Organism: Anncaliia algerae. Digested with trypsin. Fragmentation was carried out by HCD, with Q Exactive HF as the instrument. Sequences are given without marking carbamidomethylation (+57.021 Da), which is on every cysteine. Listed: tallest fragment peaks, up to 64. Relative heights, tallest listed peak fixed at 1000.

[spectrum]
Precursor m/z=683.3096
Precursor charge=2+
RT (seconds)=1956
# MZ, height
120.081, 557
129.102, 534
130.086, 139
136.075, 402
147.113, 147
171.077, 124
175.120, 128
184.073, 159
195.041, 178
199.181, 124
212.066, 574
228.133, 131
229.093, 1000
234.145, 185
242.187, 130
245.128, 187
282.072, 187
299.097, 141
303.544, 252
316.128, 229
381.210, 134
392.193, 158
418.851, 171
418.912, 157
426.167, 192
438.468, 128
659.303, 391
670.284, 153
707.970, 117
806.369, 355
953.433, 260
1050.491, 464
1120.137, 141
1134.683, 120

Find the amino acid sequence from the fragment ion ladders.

In neutral form, the 2+ precursor at m/z 683.3096 has a mass of 1364.605 Da.

In the y series, reading runs from the C-terminus and begins at water plus a proton (19.018):
y1 147.113: +128.095 = K
y2 234.145: +87.032 = S
y3 381.210: +147.065 = F
y5 659.303: +278.093 = maybe D + Y, or F + M, or M + M(+15.99); order not shown
y6 806.369: +147.066 = F
y7 953.433: +147.064 = F
y8 1050.491: +97.058 = P
Going from the last y ion to the whole peptide (MH+): 315.12 = maybe E + W; order not shown

b series read N-terminus first; origin at a proton (1.007):
b2 229.093: +228.086 = maybe M + P, or N + N; order not shown
b3 316.128: +87.035 = S

Putting the steps together: (228.086 Da)SPFF(278.093 Da)FSK. This is not a full sequence.

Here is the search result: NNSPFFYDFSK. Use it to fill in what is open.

- NN: calculated 228.086, observed 228.086
- YD: calculated 278.090, observed 278.093
Peptide mass: 1364.604 Da (calculated).

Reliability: firm, 99%
Fragment annotation: [(229.093, "b2"), (212.066, "b2-17"), (120.081, "immonium F"), (129.102, "y1-18"), (1050.491, "y8"), (136.075, "immonium Y"), (659.303, "y5"), (806.369, "y6"), (953.433, "y7"), (316.128, "b3"), (426.167, "FYD internal"), (245.128, "PF internal"), (234.145, "y2"), (670.284, "PFFYD internal"), (147.113, "y1"), (299.097, "b3-17"), (130.086, "y1-17"), (381.210, "y3")]